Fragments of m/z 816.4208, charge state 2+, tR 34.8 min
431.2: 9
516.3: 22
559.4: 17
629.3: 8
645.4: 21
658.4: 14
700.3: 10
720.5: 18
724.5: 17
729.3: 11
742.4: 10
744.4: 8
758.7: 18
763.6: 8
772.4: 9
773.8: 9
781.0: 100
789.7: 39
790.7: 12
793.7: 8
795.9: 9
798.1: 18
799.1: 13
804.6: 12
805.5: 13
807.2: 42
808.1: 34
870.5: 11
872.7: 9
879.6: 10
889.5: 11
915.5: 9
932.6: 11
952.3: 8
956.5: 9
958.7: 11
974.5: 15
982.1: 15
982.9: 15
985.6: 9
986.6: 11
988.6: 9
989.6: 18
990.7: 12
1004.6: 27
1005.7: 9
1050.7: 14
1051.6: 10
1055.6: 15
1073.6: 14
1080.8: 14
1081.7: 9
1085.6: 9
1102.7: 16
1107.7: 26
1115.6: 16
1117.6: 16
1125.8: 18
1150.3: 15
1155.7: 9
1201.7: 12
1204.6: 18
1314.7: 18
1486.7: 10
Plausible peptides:
  TVDDVIEMAVQINGK (prob. 99%)
Modified residues: none; Explained intensity: 24%; Cleavages seen: 6 of 14; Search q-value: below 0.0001; Protein match: Leucine--tRNA ligase (leuS, A0ABT5UUW2); Residues: 738-752; Species: Eubacterium limosum; Measured neutral mass: 1630.827 Da; Residues whose order the peaks leave open: T1-V5, M8-A9, Q11-I12, N13-K15
Labelled peaks: 807.2 parent-H2O++, 989.6 y9+, 1314.7 b12+, 559.4 y5+, 1102.7 y10+, 974.5 b9+, 1055.6 b10-H2O+, 1073.6 b10+, 658.4 y6+, 1201.7 b11+ or y11+, 990.7 y9+ M+1, 1085.6 y10-NH3+, 431.2 b4+ or y4+, 956.5 b9-H2O+, 772.4 b7+, 744.4 a7+

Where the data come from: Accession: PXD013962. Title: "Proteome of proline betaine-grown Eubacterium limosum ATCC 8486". Sample: Eubacterium limosum. Sample details: strain: ATCC 8486; material: cells; medium: defined medium with 50 mM proline betaine; treatment: growth substrate proline betaine. Protein digestion was performed with trypsin. Tandem mass spectra were obtained on Orbitrap Fusion. Low-resolution MS/MS; allow 0.5 m/z on fragment masses.